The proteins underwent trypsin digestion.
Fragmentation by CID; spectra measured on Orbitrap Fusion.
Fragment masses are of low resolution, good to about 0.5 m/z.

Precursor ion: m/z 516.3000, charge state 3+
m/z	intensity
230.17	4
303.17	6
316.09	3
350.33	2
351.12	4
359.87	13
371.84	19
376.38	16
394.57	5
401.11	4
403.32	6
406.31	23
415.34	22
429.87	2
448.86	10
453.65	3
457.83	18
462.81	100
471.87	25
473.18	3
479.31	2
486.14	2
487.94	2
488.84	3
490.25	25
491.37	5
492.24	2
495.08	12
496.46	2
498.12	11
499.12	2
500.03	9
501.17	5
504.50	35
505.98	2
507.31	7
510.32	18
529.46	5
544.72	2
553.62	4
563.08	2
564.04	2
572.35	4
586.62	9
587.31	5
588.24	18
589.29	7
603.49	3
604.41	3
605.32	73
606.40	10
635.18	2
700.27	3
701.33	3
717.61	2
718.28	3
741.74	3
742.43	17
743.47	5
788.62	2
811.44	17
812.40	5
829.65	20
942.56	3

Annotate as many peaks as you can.
- y1, 376.38
- y2, 490.25
- y3, 605.32
- y4(2+), 359.87
- y5(2+), 403.32
- b3, 572.35
- b4, 742.43
- b4(2+), 371.84
- b5, 829.65
- b5(2+), 415.34
- b6, 942.56
- b6(2+), 471.87
- b7(2+), 529.46
- b8(2+), 586.62
- y3-H2O, 587.31
- y3-NH3, 588.24
- b5-H2O, 811.44
- b5-H2O(2+), 406.31
- b6-H2O(2+), 462.81
- precursor-H2O(3+), 510.32
- y2 13C, 491.37
- y3-NH3 13C, 589.29
- y3 13C, 606.40
- b4 13C, 743.47
- b5-H2O 13C, 812.40

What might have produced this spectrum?
[TMT6plex]-NLDK[Acetyl]SIDNK[TMT6plex]
Reliability: 99%